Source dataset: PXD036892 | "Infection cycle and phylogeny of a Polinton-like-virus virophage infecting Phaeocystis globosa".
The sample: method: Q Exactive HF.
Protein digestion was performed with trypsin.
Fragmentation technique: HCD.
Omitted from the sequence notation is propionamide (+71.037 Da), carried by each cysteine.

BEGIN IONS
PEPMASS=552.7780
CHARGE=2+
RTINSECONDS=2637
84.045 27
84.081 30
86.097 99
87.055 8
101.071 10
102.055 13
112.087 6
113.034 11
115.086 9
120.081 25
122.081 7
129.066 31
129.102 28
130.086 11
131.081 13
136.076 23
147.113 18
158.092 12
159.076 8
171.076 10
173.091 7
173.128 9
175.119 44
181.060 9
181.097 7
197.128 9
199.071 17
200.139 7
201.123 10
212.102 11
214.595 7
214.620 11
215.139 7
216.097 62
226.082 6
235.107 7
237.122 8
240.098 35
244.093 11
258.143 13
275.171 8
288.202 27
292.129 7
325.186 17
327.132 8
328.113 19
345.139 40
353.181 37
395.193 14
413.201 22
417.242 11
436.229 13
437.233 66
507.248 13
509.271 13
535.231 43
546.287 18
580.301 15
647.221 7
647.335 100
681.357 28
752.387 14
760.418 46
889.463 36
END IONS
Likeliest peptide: TNEITEELR (99%)
Modifications: none | Precursor mass error: -4.0 ppm | Explained intensity: 49% | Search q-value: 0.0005 | Observed mass: 1103.541 Da | Order not fixed by the main ion series: T1-N2
Peak annotations: 84.045 = imm. E-H2O | 86.097 = imm. L/I | 87.055 = imm. N | 102.055 = imm. E | 112.087 = imm. R-NH3 | 158.092 = y1-NH3 | 175.119 = y1 | 197.128 = internal IT-H2O | 199.071 = b2-NH3 | 215.139 = internal IT | 216.097 = b2 | 226.082 = internal NE-H2O | 244.093 = internal NE | 288.202 = y2 | 327.132 = b3-H2O | 328.113 = b3-NH3 | 345.139 = b3 | 417.242 = y3 | 436.229 = y7-H2O++ | 546.287 = y4 | 647.335 = y5 | 760.418 = y6 | 889.463 = y7